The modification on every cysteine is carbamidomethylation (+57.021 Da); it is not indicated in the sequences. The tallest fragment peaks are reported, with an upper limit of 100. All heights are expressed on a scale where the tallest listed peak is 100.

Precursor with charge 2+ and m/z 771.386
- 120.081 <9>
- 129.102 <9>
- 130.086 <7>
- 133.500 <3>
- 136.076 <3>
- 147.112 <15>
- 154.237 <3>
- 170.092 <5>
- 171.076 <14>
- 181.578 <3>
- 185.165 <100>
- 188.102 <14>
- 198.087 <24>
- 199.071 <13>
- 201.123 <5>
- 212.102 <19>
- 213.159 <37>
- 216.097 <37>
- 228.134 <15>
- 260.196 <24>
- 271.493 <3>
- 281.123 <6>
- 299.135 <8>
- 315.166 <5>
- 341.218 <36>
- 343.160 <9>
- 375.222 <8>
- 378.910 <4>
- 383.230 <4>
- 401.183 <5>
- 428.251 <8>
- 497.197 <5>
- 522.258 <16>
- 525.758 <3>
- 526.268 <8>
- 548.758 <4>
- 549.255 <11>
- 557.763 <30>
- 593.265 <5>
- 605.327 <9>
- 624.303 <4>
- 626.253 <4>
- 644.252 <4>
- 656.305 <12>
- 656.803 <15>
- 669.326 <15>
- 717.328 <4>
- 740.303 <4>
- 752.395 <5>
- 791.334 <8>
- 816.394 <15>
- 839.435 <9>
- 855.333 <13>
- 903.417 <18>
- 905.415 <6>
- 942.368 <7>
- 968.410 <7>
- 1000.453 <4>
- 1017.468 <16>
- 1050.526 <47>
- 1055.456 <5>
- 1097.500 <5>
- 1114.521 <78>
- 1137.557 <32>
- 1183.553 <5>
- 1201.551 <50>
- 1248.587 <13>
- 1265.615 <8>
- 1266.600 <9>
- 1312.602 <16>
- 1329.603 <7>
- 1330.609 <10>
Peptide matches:
1) LVQSPNSFFM(ox)DIK | 0.99
Calculated monoisotopic mass: 1540.7596 Da
Matched intensity: 79%
Labelled peaks:
ion	m/z
y_1	147.11
y_2	260.20
y_3	375.22
y_4	522.26
y_5	669.33
y_6	816.39
y_7	903.42
y_8	1017.47
y_9	1114.52
y_9 2+	557.76
y_10	1201.55
y_11	1329.60
b_2	213.16
b_3	341.22
b_4	428.25
y_1-H2O	129.10
y_1-NH3	130.09
y_5-CH4SO	605.33
y_6-CH4SO	752.40
y_9-CH4SO	1050.53
y_9-NH3	1097.50
y_9-H2O 2+	548.76
y_9-NH3 2+	549.26
y_10-CH4SO	1137.56
y_11-CH4SO	1265.62
y_11-H2O 2+	656.31
a_2	185.17
internal QS-CO	188.10
internal QS-H2O	198.09
internal PN	212.10
internal QS	216.10
internal VQ	228.13
internal SPN-H2O	281.12
internal SPN	299.14
internal VQS	315.17
internal PNSFFM(ox)	740.30
immonium F	120.08
y_11-H2O 2+ 13C	656.80
y_11 13C	1330.61

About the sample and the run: Metaproteomics of free-living bacterioplankton (0.2–3 µm) during a North Sea spring phytoplankton bloom, sampled at 7 am and 9 pm on three consecutive days to resolve semi-diurnal changes, plus single morning samples six days before and four days after to capture longer-term changes. Each filter was analysed in replicate by gel fractionation LC-MS/MS. Experimental condition: organism: bacterioplankton community (unclassified bacteria); material: seawater, 0.2-3 µm filter fraction (free-living bacteria); setting: coastal North Sea, 1 m depth, spring phytoplankton bloom; time: sampling day 7; time of day: 9 pm (late); fraction: gel slice 20. Proteolysis was carried out with trypsin. Setup: Q Exactive, HCD.